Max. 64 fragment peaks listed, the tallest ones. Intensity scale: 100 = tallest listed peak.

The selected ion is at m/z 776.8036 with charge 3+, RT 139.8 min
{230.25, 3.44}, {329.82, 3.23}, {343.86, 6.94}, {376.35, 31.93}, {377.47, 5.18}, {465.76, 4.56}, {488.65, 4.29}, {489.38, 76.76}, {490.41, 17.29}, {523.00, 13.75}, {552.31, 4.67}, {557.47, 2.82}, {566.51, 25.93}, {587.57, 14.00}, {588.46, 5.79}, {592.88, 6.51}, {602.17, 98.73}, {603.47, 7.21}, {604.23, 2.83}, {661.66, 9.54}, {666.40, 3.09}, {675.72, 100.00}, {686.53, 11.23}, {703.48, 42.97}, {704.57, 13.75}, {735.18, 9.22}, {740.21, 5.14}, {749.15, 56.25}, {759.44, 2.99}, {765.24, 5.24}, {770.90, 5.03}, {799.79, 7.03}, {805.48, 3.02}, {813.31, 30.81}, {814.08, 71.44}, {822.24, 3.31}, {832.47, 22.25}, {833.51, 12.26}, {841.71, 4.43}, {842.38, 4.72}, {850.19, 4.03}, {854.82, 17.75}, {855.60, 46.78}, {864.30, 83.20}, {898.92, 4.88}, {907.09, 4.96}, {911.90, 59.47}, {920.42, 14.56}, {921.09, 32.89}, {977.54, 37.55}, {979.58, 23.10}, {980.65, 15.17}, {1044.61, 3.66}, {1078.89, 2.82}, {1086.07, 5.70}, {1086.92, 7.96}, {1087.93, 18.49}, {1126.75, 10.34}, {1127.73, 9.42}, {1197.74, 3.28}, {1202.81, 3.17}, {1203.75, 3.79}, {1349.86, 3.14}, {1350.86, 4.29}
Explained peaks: 376.35 (y(1) +K(tmt)), 489.38 (y(2) +L), 703.48 (y(4) +TI), 832.47 (y(5) +E), 979.58 (y(6) +F), 1126.75 (y(7) +F), 1197.74 (y(8) +A), 822.24 (y(12)²⁺), 587.57 (b(1) +(tmt)-K(tmt)), 686.53 (b(2) +V), 343.86 (b(2)²⁺), 465.76 (b(4)²⁺ +PF), 1044.61 (b(5) +N), 523.00 (b(5)²⁺), 566.51 (b(6)²⁺ +S), 1202.81 (b(7) +A), 602.17 (b(7)²⁺), 1349.86 (b(8) +F), 675.72 (b(8)²⁺), 749.15 (b(9)²⁺ +F), 813.31 (b(10)²⁺ +E), 864.30 (b(11)²⁺ +T), 920.42 (b(12)²⁺ +I), 977.54 (b(13)²⁺ +L), 592.88 (b(7)-H2O²⁺), 666.40 (b(8)-H2O²⁺), 854.82 (b(11)-H2O²⁺), 377.47 (y(1) isotope), 490.41 (y(2) isotope), 588.46 (b(1) isotope), 704.57 (y(4) isotope), 833.51 (y(5) isotope), 980.65 (y(6) isotope)
Sequence: (tmt)-K(tmt)VPFNSAFFETILK(tmt)
How sure: very strong, 99%
PTMs: a TMT 6/10/11-plex tag on the N-terminus, a TMT 6/10/11-plex tag on K1 and a TMT 6/10/11-plex tag on K14
Calculated monoisotopic mass: 2327.3862 Da
Precursor error: +1.2 ppm
Share of listed intensity explained: 69%
Protein match: RING-type domain-containing protein (PAPYR_2627, A0ABQ8UUW8)
Location: 37-50
Precursor neutral mass: 2327.389 Da

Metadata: The material is from Paratrimastix pyriformis. Sample conditions: material: cells; tmt channels: differential centrifugation subcellular fractions (LOPIT). Proteins were cut into peptides with trypsin. Note that the data were acquired on Orbitrap Fusion with CID fragmentation. Fragment tolerance: 0.5 m/z.